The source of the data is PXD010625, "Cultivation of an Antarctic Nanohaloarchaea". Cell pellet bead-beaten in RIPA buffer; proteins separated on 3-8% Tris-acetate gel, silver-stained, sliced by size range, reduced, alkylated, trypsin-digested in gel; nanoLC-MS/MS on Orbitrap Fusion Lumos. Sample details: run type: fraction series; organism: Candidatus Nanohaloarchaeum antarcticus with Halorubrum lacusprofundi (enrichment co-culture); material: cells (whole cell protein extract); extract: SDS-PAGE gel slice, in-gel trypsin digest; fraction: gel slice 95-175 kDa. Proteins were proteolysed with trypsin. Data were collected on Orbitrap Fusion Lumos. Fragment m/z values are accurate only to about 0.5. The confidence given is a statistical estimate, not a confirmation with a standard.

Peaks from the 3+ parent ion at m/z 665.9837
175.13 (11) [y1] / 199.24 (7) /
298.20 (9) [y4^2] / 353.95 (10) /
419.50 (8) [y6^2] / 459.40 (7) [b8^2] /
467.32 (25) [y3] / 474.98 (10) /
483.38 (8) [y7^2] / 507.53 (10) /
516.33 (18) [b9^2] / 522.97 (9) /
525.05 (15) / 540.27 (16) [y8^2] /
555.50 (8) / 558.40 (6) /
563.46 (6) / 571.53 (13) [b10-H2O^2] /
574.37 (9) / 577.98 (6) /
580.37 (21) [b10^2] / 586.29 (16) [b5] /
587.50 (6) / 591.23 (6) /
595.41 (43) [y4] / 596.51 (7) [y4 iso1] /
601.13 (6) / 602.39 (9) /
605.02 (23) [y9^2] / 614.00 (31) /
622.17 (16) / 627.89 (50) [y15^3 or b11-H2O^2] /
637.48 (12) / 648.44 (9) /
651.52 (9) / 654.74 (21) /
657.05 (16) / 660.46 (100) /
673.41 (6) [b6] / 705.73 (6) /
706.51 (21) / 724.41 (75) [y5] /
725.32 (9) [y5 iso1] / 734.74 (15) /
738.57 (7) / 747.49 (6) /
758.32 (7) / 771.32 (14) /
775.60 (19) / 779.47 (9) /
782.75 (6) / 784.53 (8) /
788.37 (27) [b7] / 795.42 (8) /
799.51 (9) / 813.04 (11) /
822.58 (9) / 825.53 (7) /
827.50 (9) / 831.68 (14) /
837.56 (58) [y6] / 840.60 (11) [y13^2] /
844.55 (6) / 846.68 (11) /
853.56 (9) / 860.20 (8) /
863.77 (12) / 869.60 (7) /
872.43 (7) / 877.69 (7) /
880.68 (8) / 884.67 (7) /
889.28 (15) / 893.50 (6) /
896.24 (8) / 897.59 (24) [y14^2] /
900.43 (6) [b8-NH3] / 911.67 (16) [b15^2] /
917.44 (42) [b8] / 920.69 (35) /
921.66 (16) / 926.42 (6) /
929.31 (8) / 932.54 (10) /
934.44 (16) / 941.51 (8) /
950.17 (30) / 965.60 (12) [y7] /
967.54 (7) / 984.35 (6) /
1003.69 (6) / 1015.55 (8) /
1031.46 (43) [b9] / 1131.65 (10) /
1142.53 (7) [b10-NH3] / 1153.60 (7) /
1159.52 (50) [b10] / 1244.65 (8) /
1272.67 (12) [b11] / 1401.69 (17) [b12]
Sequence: DSNLRSDENQLEKYER
Match probability: 0.99
Lower-ranked matches: none close
Formula: C81H130N26O33
Calculated monoisotopic mass: 1994.9294 Da
Mass error: -0.0 ppm
Backbone bonds with an ion: 12 of 15
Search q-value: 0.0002
Measured neutral mass: 1994.929 Da
Stretches of unproven order: D1-S2, L4-R5, Y14-E15